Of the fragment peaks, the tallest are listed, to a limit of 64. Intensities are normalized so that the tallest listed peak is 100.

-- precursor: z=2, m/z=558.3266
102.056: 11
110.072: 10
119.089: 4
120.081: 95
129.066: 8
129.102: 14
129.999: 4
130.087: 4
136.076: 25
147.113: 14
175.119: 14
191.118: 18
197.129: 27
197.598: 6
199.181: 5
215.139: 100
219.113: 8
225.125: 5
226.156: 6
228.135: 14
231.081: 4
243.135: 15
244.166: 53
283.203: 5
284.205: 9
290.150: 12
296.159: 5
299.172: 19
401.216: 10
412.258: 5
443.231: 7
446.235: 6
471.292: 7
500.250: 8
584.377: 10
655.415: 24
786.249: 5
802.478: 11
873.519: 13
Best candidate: EIAFAINIPK (confidence 0.99)
Modified residues: none | Calculated monoisotopic mass: 1114.6386 Da | Error: +0.0 ppm | Matched intensity: 76% | Backbone bonds with an ion: 7 of 9 | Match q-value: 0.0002 | Species: Bacillus subtilis
What each peak is:
y1 147.113
y2 244.166
y4 471.292
y5 584.377
y6 655.415
y7 802.478
y8 873.519
b2 243.135
y1-H2O 129.102
y1-NH3 130.087
y2-H2O 226.156
b2-H2O 225.125
b3-H2O 296.159
b4-H2O 443.231
a1 102.056
a2 215.139
int. AF-CO 191.118
int. AF 219.113
int. IN 228.135
int. AFA 290.150
int. AIN 299.172
int. AINI 412.258
immonium F 120.081

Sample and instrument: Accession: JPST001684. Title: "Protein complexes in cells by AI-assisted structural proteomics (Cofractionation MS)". Species: Bacillus subtilis subsp. subtilis str. 168. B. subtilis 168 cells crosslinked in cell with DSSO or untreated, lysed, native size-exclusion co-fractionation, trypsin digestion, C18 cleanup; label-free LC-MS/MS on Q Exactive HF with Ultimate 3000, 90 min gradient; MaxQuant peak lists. Sample conditions: strain: 168. Enzyme used for proteolysis: trypsin.